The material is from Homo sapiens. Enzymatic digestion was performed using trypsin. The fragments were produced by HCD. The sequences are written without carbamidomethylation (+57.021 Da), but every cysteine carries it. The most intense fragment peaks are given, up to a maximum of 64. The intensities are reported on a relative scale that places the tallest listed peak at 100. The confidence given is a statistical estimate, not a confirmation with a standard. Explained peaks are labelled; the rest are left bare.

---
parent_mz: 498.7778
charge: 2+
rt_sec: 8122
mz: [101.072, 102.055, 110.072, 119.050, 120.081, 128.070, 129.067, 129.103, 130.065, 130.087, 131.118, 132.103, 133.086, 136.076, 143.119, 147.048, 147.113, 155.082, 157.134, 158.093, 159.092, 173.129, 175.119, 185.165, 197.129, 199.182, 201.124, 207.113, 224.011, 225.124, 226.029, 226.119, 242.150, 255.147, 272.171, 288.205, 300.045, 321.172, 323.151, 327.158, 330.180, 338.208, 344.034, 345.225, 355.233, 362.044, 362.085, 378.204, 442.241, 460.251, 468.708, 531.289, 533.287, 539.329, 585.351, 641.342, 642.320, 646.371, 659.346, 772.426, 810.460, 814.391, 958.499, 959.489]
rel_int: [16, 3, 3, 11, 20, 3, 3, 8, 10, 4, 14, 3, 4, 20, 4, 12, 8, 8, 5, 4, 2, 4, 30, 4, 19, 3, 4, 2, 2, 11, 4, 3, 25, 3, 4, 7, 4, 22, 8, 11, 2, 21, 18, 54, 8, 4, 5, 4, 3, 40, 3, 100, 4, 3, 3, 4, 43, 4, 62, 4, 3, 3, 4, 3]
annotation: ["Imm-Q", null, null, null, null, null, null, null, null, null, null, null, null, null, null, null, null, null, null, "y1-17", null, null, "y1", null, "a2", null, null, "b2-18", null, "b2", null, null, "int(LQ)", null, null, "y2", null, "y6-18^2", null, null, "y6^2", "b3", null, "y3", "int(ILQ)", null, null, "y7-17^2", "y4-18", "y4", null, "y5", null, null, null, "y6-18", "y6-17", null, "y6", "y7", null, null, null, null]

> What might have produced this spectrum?
(pyro)-QILQADGLR (confident, 99%)

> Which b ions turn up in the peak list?
b2 and b3.

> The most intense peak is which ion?
mz=531.289; ion=y5; description=the last 5 residues (ADGLR), charge 1+